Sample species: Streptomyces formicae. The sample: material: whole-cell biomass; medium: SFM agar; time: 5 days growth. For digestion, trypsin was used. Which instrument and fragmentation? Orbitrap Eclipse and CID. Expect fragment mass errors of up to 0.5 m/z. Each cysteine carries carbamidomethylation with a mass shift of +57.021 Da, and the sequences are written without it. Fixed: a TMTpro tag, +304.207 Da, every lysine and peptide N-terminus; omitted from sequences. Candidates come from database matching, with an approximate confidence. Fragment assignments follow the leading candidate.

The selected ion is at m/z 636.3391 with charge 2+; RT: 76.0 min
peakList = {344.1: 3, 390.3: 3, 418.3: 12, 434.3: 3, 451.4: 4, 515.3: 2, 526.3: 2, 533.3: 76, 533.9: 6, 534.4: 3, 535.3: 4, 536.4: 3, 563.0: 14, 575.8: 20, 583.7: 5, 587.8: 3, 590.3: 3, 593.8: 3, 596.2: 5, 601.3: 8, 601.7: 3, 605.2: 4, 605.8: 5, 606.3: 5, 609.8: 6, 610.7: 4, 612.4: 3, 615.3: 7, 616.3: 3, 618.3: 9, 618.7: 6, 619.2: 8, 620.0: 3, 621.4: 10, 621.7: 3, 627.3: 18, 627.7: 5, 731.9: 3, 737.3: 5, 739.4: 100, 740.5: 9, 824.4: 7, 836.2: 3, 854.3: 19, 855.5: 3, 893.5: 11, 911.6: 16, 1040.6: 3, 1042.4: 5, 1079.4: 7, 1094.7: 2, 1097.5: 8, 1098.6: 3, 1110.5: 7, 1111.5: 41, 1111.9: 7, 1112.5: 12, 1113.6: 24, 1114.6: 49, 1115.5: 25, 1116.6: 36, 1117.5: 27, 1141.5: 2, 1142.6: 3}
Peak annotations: 344.1 (y_2-NH3), 390.3 (a_1), 418.3 (b_1), 515.3 (b_2-H2O), 533.3 (b_2), 535.3 (y_4), 590.3 (b_3), 627.3 (prec-H2O++), 737.3 (b_4), 739.4 (y_6), 740.5 (y_6 isotope), 824.4 (b_5), 854.3 (y_7), 855.5 (y_7 isotope), 893.5 (b_6-H2O), 911.6 (b_6), 1097.5 (b_7), 1098.6 (b_7 isotope)
Proposed sequence: LDGFSSWR
Confidence: 0.99
Molecular formula: C52[13C]7H87N13[15N]2O16 | Monoisotopic mass: 1270.6631 Da | Error: +0.4 ppm | Matched intensity: 42% | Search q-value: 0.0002 | Order taken from the database: none